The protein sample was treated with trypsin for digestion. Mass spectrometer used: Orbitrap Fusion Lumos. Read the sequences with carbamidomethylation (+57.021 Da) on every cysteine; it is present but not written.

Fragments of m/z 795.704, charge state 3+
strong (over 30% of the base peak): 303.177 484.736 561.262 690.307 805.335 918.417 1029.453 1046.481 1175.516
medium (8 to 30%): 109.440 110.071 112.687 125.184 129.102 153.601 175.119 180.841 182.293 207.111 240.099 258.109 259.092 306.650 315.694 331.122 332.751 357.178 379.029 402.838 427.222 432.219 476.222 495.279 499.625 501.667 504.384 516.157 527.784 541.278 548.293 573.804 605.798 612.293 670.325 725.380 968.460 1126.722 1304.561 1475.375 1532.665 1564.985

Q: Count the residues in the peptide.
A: Residue count: 20.

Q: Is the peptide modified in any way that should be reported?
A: Yes; oxidation on M2.

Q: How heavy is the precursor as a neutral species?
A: It comes to 2384.090 Da, via (m/z − 1.00728) × 3.

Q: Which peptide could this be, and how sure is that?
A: KM(ox)QAHIQDLEEQLDEEEGAR [99%]

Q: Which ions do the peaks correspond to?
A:
* 175.119 = y(1)
* 303.177 = y(3)
* 432.219 = y(4)
* 561.262 = y(5)
* 690.307 = y(6)
* 805.335 = y(7)
* 918.417 = y(8)
* 1046.481 = y(9)
* 1175.516 = y(10)
* 1304.561 = y(11)
* 1532.665 = y(13)
* 612.293 = b(5)
* 306.650 = b(5)^2
* 725.380 = b(6)
* 427.222 = b(7)^2
* 968.460 = b(8)
* 484.736 = b(8)^2
* 541.278 = b(9)^2
* 605.798 = b(10)^2
* 670.325 = b(11)^2
* 1029.453 = y(9)-NH3
* 548.293 = b(5)-CH4SO
* 476.222 = b(8)-NH3^2
* 240.099 = int EQ-H2O
* 258.109 = int EQ
* 259.092 = int EE
* 357.178 = int IQD
* 110.071 = imm. H

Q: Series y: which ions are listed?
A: y1, y3, y4, y5, y6, y7, y8, y9, y10, y11 and y13.